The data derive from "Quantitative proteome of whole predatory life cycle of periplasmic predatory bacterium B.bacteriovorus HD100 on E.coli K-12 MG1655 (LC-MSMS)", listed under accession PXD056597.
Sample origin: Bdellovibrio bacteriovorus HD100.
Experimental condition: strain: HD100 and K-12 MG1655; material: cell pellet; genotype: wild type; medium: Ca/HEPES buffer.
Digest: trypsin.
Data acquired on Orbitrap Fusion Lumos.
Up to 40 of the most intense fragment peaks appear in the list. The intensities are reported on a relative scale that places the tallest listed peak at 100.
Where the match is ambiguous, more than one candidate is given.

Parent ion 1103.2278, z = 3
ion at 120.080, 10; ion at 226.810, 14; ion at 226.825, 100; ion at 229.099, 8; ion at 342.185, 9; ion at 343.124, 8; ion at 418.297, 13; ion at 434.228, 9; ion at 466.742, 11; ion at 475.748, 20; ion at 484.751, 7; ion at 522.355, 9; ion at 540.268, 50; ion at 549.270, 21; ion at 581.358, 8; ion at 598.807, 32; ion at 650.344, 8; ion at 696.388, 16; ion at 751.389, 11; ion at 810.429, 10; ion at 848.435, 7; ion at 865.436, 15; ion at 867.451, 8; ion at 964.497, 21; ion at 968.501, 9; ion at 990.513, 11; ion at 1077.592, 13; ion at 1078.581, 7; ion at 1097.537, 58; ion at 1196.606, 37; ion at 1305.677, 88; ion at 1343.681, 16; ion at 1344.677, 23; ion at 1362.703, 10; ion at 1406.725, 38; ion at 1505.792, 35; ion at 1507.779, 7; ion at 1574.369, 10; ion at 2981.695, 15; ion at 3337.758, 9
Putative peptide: (tmtpro)-IYDNGTEVFSESGVVTPMLVNTTSSTVR (confidence 99%)
PTMs: a TMTpro tag on the N-terminus; Molecular formula: C137[13C]7H232N34[15N]2O50S; Bonds covered: 17 of 27; From protein: CUB domain-containing protein (Bd1137, Q6MNU6); Protein's organism: Bdellovibrio bacteriovorus; Residues whose order the peaks leave open: S10-V14, P17-M18, T23-R28
Identified fragments: F immonium = 120.080, int PM = 229.099, int PML = 342.185, b1+ = 418.297, b2+ = 581.358, y6+ = 650.344, b3+ = 696.388, y7+ = 751.389, b4+ = 810.429, y8+ = 865.436, b5+ = 867.451, y9+ = 964.497, b6+ = 968.501, y10+ = 1077.592, b7+ = 1097.537, b8+ = 1196.606, y12+ = 1305.677, b9+ = 1343.681, b9+ 13C = 1344.677, y13+ = 1406.725, y14+ = 1505.792